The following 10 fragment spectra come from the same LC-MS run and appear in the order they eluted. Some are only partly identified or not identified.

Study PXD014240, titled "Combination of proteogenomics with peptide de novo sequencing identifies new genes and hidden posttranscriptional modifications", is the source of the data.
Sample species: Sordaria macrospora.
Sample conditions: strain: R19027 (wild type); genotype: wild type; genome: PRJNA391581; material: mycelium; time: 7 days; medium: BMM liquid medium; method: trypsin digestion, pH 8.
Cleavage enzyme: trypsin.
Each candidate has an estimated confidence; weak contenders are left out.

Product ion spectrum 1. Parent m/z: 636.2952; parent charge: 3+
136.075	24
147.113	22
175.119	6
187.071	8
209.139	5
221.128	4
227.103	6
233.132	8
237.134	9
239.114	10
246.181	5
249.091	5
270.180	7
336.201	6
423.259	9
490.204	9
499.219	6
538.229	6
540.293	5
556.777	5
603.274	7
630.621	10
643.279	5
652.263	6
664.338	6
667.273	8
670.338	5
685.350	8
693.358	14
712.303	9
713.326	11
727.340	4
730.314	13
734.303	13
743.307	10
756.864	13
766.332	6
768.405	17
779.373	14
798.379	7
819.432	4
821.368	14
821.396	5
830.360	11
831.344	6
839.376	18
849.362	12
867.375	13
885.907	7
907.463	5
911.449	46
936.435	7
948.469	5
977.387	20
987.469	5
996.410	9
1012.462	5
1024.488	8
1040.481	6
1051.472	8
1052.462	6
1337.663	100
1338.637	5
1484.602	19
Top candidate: HTEFQSHEPEFDYLK
Est. probability: 99%
Intensity explained: 36%
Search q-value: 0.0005
Peptide ends: one end was not made by the enzyme
Order not fixed by the main ion series: H1-T2, E3-Q5, P9-E10, F11-D12, Y13-L14
Fragment matches: {"y7": 911.45, "Y immonium": 136.08, "y1": 147.11, "b12": 1484.60, "a7": 839.38, "b6": 730.31, "b7": 867.38, "b7-H2O": 849.36, "b2": 239.11, "p-NH3^3": 630.62, "b6-H2O": 712.30, "y3": 423.26, "b8": 996.41, "b8-NH3^2": 490.20, "y5": 685.35, "y8": 1040.48, "int(PEFDY)": 652.26, "b9-H2O^2": 538.23, "b5": 643.28}

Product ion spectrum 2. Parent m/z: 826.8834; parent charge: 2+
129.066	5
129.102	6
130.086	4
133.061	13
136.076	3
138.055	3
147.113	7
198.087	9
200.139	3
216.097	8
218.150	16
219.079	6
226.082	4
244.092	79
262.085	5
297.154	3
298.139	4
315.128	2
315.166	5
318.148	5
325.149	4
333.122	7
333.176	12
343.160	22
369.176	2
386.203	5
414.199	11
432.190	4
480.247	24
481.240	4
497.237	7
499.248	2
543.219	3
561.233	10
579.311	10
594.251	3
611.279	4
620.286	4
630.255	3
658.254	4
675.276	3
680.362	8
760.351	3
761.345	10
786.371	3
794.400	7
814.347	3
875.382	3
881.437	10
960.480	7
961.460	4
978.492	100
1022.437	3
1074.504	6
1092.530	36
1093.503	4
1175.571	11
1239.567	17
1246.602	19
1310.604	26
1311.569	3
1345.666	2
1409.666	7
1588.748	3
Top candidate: N(deam)QVAM(ox)NPSNTVFDAK
Est. probability: 85%
Not ruled out: NQ(deam)VAM(ox)NPSNTVFDAK - 10%
Too few site-determining ions to place the modification firmly.
Intensity explained: 85%
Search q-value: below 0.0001
Order not fixed by the main ion series: N1-Q2
Fragment matches (first sequence): {"y9": 978.49, "b2": 244.09, "y10": 1092.53, "y12": 1310.60, "y4": 480.25, "b3": 343.16, "y12-CH4SO": 1246.60, "y11": 1239.57, "y2": 218.15, "y3": 333.18, "y11-CH4SO": 1175.57, "b4": 414.20, "b5": 561.23, "y8": 881.44, "y5": 579.31, "a2": 216.10, "y6": 680.36, "y1": 147.11, "b5-CH4SO": 497.24, "y7": 794.40, "y13": 1409.67, "int(AM(ox)N)": 333.12, "y9-H2O": 960.48, "y1-H2O": 129.10, "int(AM(ox))": 219.08, "int(VAM(ox))": 318.15, "a4": 386.20, "int(M(ox)N)": 262.09, "a3": 315.17, "y9-NH3": 961.46, "b6-NH3": 658.25, "y11-H2O^2": 611.28, "int(VAM(ox)N)": 432.19, "y1-NH3": 130.09, "b2-H2O": 226.08, "y11^2": 620.29, "b3-H2O": 325.15, "b6": 675.28, "b5-H2O": 543.22, "y2-H2O": 200.14, "int(PSNTV)": 499.25, "y13-CH4SO": 1345.67}

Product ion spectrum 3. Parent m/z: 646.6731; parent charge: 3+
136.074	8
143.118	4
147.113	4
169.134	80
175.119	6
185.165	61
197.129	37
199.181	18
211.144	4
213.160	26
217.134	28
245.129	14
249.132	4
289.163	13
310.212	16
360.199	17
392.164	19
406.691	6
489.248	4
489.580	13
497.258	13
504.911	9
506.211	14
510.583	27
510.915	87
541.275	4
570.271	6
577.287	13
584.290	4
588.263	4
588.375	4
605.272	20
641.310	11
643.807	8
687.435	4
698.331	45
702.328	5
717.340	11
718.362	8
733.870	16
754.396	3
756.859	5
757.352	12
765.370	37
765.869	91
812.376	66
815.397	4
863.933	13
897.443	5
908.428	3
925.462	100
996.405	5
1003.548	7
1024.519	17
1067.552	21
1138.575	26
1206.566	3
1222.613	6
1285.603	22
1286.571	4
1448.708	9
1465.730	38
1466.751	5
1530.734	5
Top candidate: VLPVPFM(ox)NVLNGGSHAGGR
Est. probability: 99%
Intensity explained: 63%
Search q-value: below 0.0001
Peptide ends: one end was not made by the enzyme
Order not fixed by the main ion series: V1-L2, P5-F6
Fragment matches: {"y10": 925.46, "int(PV-CO)": 169.13, "y9": 812.38, "a2": 185.17, "y8": 698.33, "y15-CH4SO": 1465.73, "y15^2": 765.37, "int(PV)": 197.13, "int(PF-CO)": 217.13, "b2": 213.16, "y12": 1138.58, "y13": 1285.60, "int(PFM(ox)NV)": 605.27, "int(PFM(ox))": 392.16, "y4": 360.20, "y11": 1024.52, "b3": 310.21, "int(PF)": 245.13, "y3": 289.16, "y5": 497.26, "y7": 641.31, "int(PFM(ox)NVL)": 718.36, "y1": 175.12, "y9^2": 406.69, "b8-NH3": 897.44, "int(PVPFM(ox)N)": 702.33, "y15-NH3^2": 756.86, "y6": 584.29, "y5^2": 249.13, "int(LP)": 211.14, "y10-NH3": 908.43}

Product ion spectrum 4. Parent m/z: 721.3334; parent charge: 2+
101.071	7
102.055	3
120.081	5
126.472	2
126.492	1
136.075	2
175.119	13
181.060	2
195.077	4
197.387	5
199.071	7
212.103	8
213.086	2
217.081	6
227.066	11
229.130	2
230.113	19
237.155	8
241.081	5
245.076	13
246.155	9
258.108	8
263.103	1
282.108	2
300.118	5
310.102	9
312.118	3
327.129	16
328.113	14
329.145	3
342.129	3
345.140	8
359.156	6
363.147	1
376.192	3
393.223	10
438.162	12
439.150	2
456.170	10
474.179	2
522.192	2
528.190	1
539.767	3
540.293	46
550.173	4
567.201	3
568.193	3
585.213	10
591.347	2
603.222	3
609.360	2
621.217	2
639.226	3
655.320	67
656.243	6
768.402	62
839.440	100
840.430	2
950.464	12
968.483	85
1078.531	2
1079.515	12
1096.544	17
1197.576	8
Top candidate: Q(deam)DTQEAIDFFAR
Est. probability: 99%
Intensity explained: 86%
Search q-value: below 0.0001
Order not fixed by the main ion series: Q1-D2
Fragment matches: {"y7": 839.44, "y8": 968.48, "y5": 655.32, "y6": 768.40, "y4": 540.29, "int(TQ)": 230.11, "y9": 1096.54, "int(DTQ-H2O)": 327.13, "b3-H2O": 328.11, "b2": 245.08, "y1": 175.12, "y8-H2O": 950.46, "y9-NH3": 1079.52, "b2-H2O": 227.07, "b4-H2O": 456.17, "y3": 393.22, "b5-H2O": 585.21, "y2": 246.16, "int(QE)": 258.11, "y10": 1197.58, "int(DTQ)": 345.14, "int(TQ-H2O)": 212.10, "Q immonium": 101.07, "a2": 217.08, "int(TQE)": 359.16, "b6-H2O": 656.24, "F immonium": 120.08, "a1": 102.06, "y3-NH3": 376.19, "y9-H2O^2": 539.77, "b5": 603.22, "int(QEA)": 329.15, "b4": 474.18, "y2-NH3": 229.13, "y9-H2O": 1078.53, "int(DF)": 263.10}

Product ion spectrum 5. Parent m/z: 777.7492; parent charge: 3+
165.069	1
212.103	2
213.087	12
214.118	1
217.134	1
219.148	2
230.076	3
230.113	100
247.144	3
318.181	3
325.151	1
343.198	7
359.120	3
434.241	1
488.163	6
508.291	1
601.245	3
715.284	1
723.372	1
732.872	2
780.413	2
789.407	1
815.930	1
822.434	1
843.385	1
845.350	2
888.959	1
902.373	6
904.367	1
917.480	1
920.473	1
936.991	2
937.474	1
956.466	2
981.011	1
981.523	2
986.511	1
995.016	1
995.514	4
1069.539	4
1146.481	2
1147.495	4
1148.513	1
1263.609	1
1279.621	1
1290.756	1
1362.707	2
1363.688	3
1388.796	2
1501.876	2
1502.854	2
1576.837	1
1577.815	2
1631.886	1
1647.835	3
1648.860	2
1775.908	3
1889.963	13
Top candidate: NDEELNKLLGHVTIAQGGVLPN
Est. probability: 99%
Intensity explained: 74%
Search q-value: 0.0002
Peptide ends: one end was not made by the enzyme
Order not fixed by the main ion series: N1-D2, G10-H11, T13-I14, A15-Q16, P21-N22
Fragment matches: {"y2": 230.11, "b18": 1889.96, "y2-NH3": 213.09, "y3": 343.20, "b4": 488.16, "b9": 1069.54, "b2": 230.08, "b3": 359.12, "b16": 1775.91, "b5": 601.25, "y2-H2O": 212.10, "b8": 956.47, "b14-NH3^2": 780.41, "b18-NH3^2": 936.99, "b12": 1362.71, "b6": 715.28, "b14": 1576.84, "b7": 843.39, "b19-NH3^2": 986.51, "b11": 1263.61, "int(GGV)": 214.12, "b15-NH3^2": 815.93, "b19^2": 995.02, "b13-H2O^2": 723.37}

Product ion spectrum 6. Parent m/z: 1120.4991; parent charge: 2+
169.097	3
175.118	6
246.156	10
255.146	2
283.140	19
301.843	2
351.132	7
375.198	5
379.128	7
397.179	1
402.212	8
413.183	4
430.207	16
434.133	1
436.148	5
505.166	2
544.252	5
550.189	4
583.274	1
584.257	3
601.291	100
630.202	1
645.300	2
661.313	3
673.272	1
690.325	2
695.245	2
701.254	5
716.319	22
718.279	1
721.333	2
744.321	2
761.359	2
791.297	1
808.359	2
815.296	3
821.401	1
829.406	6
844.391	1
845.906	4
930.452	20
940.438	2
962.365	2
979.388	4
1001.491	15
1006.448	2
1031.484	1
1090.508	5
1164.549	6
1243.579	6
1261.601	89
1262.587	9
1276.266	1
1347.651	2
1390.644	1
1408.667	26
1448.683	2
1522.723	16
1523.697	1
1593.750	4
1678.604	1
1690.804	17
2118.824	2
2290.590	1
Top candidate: C(triox)NLGNPANFPYATIDPEEAR
Est. probability: 85%
Intensity explained: 86%
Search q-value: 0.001
Order not fixed by the main ion series: C1-L3, P16-E17
Fragment matches: {"y5": 601.29, "y11": 1261.60, "y12": 1408.67, "y6": 716.32, "y8": 930.45, "int(NPA)": 283.14, "y15": 1690.80, "int(PANF)": 430.21, "y13": 1522.72, "y9": 1001.49, "y2": 246.16, "b3": 379.13, "a3": 351.13, "y10": 1164.55, "y1": 175.12, "y7": 829.41, "y11-H2O": 1243.58, "b4": 436.15, "b7-NH3": 701.25, "y3": 375.20, "b9": 979.39, "b5": 550.19, "y15^2": 845.91, "y14": 1593.75, "int(PA)": 169.10, "int(PYATID)": 661.31, "b8-NH3": 815.30, "b9-NH3": 962.37, "int(PANFPY)": 690.33, "b7": 718.28, "int(NPAN)": 397.18, "y5-H2O": 583.27}

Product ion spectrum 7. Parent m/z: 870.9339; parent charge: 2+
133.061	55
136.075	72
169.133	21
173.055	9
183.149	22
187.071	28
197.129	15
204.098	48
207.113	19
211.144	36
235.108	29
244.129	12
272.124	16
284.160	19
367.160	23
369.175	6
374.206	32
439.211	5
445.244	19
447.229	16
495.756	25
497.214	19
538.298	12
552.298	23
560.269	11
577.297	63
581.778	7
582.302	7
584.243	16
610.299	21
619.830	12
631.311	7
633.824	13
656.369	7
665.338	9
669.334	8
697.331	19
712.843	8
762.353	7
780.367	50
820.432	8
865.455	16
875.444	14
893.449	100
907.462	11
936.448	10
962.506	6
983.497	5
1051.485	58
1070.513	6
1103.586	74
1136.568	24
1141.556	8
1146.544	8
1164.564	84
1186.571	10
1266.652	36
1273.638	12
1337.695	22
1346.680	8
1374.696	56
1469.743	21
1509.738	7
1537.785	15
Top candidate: DGVPVSPFHDIPLYAN
Est. probability: 99%
Intensity explained: 62%
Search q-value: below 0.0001
Peptide ends: one end was not made by the enzyme
Order not fixed by the main ion series: D1-G2, P7-H9
Fragment matches: {"b11": 1164.56, "Y immonium": 136.08, "y5": 577.30, "b10": 1051.49, "b13": 1374.70, "y1": 133.06, "y2": 204.10, "int(IP)": 211.14, "int(PLY)": 374.21, "int(YA)": 235.11, "y2-NH3": 187.07, "a11": 1136.57, "y3": 367.16, "int(IP-CO)": 183.15, "int(PFHDI)": 610.30, "int(VP-CO)": 169.13, "y13": 1469.74, "int(PLYA)": 445.24, "int(YA-CO)": 207.11, "int(PFHD)": 497.21, "int(PVS)": 284.16, "b3": 272.12, "int(VP)": 197.13, "b14": 1537.79, "a3": 244.13, "y11": 1273.64, "y5-NH3": 560.27, "y10": 1186.57, "b9": 936.45, "int(PVSPFH)": 665.34, "b2": 173.06, "b11-H2O": 1146.54, "b12^2": 631.31, "b4": 369.18}

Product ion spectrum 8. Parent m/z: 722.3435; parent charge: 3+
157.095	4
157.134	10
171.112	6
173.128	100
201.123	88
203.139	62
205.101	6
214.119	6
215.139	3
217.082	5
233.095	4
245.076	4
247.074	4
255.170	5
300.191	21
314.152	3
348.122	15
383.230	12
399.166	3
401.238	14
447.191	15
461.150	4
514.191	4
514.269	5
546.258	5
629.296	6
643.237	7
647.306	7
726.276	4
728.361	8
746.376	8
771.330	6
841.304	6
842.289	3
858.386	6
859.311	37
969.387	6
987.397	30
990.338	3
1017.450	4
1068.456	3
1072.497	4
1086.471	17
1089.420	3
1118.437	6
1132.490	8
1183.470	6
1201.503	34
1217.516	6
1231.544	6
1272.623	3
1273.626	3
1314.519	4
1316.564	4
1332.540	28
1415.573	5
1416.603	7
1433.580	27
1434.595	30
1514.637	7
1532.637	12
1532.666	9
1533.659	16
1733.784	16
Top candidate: SIVTMDVKPWDDETDMVAL
Est. probability: 90%
Intensity explained: 52%
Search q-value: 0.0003
Peptide ends: one end was not made by the enzyme
Order not fixed by the main ion series: S1-I2, M5-D6, K8-D11, D12-V17
Fragment matches: {"a2": 173.13, "b2": 201.12, "y2": 203.14, "b3": 300.19, "int(VTMD)": 447.19, "int(TMD)": 348.12, "b4": 401.24, "b4-H2O": 383.23, "b7": 746.38, "b7-H2O": 728.36, "b6": 647.31, "int(PWDDE)": 643.24, "int(TM-CO)": 205.10, "b15-NH3^2": 858.39, "b6-H2O": 629.30, "int(VA)": 171.11, "int(TD)": 217.08, "b5-H2O": 514.27, "int(MD)": 247.07, "int(DDET)": 461.15, "int(DE)": 245.08, "int(TM)": 233.10, "b18^2": 1017.45, "int(PWDD)": 514.19, "b11 iso1": 1273.63, "int(PWD)": 399.17, "b11": 1272.62}

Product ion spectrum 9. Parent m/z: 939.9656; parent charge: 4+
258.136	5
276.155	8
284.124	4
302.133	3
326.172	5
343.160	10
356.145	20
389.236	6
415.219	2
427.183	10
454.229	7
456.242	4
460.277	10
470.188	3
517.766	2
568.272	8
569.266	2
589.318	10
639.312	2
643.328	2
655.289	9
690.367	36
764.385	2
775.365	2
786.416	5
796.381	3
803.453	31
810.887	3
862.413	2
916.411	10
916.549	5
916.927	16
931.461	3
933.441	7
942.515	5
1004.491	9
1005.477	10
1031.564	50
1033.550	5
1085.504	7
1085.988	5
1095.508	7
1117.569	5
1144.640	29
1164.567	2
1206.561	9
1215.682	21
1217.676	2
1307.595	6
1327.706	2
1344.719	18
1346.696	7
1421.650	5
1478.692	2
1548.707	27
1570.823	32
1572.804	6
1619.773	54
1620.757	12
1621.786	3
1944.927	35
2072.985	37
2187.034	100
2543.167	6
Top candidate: KKYGQ(deam)SAGNVGDEGGVAPDIQNPEEALDLITEAIEK
Est. probability: 50%
Not ruled out: KKYGQSAGN(deam)VGDEGGVAPDIQNPEEALDLITEAIEK - 40%
Too few site-determining ions to place the modification firmly.
Fragment matches (first sequence): {"b22": 2187.03, "b17": 1619.77, "y9": 1031.56, "b21": 2072.99, "y6": 690.37, "b20": 1944.93, "y14": 1570.82, "y7": 803.45, "y10": 1144.64, "b16": 1548.71, "y11": 1215.68, "int(PEE)": 356.15, "y12": 1344.72, "y4": 460.28, "int(EGGV)": 343.16, "int(PEEA)": 427.18, "b19^2": 916.41, "y5": 589.32, "b12": 1206.56, "int(PEEALD)": 655.29, "y2": 276.16, "int(PDIQN)": 568.27, "int(PDIQ)": 454.23, "b22-NH3^2": 1085.50, "y3": 389.24, "int(PDI)": 326.17, "y8": 916.55, "y7-NH3": 786.42, "int(APD)": 284.12, "int(TEA)": 302.13, "int(NPEE)": 470.19, "int(ITEA)": 415.22, "y12-NH3": 1327.71, "b10^2": 517.77, "b7": 764.39}

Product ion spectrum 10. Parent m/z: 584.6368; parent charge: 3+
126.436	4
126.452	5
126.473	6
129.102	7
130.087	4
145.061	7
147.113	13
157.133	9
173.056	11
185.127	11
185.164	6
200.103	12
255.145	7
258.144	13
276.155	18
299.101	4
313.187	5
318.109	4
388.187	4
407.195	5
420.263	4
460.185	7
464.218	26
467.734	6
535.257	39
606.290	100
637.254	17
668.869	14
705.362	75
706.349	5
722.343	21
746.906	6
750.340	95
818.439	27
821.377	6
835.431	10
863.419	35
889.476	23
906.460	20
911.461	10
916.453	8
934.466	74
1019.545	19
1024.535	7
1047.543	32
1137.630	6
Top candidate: unassigned